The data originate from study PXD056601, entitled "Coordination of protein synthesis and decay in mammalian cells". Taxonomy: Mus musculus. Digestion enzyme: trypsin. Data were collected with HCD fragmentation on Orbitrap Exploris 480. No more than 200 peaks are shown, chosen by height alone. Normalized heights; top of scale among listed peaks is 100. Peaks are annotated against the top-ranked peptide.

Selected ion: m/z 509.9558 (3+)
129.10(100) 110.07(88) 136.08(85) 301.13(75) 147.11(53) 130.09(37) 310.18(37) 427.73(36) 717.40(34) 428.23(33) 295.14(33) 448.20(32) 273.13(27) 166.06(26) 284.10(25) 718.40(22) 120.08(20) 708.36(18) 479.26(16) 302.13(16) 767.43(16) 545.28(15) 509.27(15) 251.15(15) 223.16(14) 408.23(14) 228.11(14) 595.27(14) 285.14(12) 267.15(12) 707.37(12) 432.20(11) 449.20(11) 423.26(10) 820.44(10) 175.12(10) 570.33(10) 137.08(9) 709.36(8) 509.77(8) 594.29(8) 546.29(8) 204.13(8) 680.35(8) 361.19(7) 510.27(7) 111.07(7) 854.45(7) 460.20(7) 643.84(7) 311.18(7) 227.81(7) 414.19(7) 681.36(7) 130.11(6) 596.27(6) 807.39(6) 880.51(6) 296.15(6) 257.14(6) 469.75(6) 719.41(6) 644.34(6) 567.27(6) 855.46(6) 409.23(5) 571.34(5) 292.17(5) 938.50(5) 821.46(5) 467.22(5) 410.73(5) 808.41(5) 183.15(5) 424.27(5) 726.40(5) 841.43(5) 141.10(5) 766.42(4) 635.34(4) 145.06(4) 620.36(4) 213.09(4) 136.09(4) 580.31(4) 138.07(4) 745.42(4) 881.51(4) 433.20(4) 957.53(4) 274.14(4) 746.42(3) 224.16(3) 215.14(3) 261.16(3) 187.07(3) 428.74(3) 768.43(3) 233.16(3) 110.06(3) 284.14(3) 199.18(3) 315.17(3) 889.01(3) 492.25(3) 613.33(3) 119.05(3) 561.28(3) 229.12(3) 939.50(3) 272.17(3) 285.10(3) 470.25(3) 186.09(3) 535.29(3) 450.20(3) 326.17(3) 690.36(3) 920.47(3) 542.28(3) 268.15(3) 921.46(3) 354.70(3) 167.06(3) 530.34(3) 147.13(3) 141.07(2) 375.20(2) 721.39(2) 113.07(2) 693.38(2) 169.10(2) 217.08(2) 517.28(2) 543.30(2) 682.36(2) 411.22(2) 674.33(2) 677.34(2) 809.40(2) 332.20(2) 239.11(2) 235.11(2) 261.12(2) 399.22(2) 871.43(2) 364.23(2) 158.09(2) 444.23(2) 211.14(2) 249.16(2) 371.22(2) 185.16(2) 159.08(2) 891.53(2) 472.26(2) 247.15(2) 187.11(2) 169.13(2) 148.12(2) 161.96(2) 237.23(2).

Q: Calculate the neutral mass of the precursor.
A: Computed: 1526.846 Da. Method: (m/z − 1.00728) × 3.

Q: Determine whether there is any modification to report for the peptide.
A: Nope.

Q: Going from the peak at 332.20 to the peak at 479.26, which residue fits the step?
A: They sit 147.06 apart, and that matches phenylalanine (F) (residue mass 147.07).

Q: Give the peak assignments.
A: 147.11 [y1], 204.13 [y2], 332.20 [y3], 479.26 [y4], 594.29 [y5], 707.37 [y6], 820.44 [y7], 410.73 [y7++], 957.53 [y8], 643.84 [y11++], 472.26 [y12+++], 571.34 [b5], 354.70 [b6++], 129.10 [y1-H2O], 130.09 [y1-NH3], 187.11 [y2-NH3], 315.17 [y3-NH3], 635.34 [y11-NH3++], 364.23 [int. LHL], 467.22 [int. SELH], 110.07 [immonium H], 120.08 [immonium F], 111.07 [immonium H 13C], 130.11 [y1-H2O 13C], 148.12 [y1 13C], 644.34 [y11++ 13C]

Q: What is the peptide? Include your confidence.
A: LKSELHLLDFQGK - confident